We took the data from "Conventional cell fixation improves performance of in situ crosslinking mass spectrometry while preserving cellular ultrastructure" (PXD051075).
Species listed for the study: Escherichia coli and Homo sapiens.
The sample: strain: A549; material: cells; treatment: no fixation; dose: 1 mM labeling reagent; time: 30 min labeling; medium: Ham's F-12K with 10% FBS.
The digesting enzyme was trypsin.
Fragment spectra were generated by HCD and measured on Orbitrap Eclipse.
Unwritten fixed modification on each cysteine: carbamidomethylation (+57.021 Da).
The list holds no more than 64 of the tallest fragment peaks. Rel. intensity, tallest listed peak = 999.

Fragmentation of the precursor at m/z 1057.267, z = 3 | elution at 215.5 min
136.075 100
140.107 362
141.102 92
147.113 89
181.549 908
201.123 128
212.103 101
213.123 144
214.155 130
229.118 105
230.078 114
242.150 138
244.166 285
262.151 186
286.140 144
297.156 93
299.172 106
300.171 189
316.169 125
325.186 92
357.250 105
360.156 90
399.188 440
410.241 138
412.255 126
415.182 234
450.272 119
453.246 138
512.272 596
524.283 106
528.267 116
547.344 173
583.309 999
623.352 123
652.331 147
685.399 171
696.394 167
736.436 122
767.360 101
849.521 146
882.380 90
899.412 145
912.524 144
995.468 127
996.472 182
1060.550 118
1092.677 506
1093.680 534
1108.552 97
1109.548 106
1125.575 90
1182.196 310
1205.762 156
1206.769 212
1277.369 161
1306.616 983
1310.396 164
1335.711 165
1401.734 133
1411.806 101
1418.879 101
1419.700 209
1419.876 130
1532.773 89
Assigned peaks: {"147.113": "y1", "244.166": "y2", "357.250": "y3", "1092.677": "y10", "1205.762": "y11", "1418.879": "y14", "230.078": "b2", "899.412": "b7", "1125.575": "b9", "882.380": "b7-NH3", "995.468": "b8-NH3", "1108.552": "b9-NH3", "1093.680": "y10 iso1", "1109.548": "b9-NH3 iso1", "1206.769": "y11 iso1", "1419.876": "y14 iso1"}
Suggested sequence: NDEELNK[Propionyl]LLGGVTIAQGGVLPNIQAVLLPK
Conf.: 0.40
Precursor neutral mass: 3168.779 Da